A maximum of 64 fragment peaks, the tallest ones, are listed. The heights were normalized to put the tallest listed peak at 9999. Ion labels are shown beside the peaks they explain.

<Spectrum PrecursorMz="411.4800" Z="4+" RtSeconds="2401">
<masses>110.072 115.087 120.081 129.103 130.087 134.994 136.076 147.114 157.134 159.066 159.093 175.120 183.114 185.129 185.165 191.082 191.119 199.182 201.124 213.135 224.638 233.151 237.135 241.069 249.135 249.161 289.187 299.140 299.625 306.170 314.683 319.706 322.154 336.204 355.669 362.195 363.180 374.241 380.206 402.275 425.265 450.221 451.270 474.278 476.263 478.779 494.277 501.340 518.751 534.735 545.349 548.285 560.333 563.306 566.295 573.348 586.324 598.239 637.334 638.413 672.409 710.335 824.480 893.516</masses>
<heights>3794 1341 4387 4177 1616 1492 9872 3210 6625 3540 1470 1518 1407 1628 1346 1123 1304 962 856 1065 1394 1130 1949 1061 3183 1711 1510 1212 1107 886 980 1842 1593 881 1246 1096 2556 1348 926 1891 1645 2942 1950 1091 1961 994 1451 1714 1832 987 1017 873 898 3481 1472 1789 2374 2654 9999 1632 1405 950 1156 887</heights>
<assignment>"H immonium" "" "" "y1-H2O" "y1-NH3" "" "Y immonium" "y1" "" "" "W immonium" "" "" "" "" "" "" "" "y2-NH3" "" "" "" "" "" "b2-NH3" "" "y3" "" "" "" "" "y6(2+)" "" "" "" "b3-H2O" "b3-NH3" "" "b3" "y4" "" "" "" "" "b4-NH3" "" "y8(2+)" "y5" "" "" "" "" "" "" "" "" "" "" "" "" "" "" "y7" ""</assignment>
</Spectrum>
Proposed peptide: KHNIYYWHVIAAK 99%
Chemical formula: C80H115N21O17
Precursor mass error: +7.8 ppm
Protein: Anoctamin-6 (ANO6, Q4KMQ2)
Position in protein: 822-834
Species: Homo sapiens
Residues whose order the peaks leave open: K1-N3, I4-Y5

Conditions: Sample from Homo sapiens. Peptide fragmentation: HCD.